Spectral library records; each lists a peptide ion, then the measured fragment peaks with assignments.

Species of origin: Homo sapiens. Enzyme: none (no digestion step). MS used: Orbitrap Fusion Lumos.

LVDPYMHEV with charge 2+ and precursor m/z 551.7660
102.055 10 E immonium
110.072 9 H immonium
118.087 10 y1
120.081 29
129.103 43
136.076 10 Y immonium
171.150 13
178.151 12
183.113 5
185.165 56 a2
199.145 5
213.161 19 b2
229.119 16 y2-18
277.120 8
328.188 13 b3
339.204 7
355.163 7
356.231 14
384.189 20 y3
399.272 6
515.230 9 y4
631.275 9
644.252 12
658.267 13 internal PYMHE
678.295 13 y5
693.361 6
710.386 47
715.419 7
748.354 10
773.296 17
775.348 100 y6
840.428 7
857.454 46
872.363 9 y7-18
890.375 81 y7
903.443 24
986.497 47
989.444 13 y8
1002.511 9
1003.456 7
Estimated probability: 0.99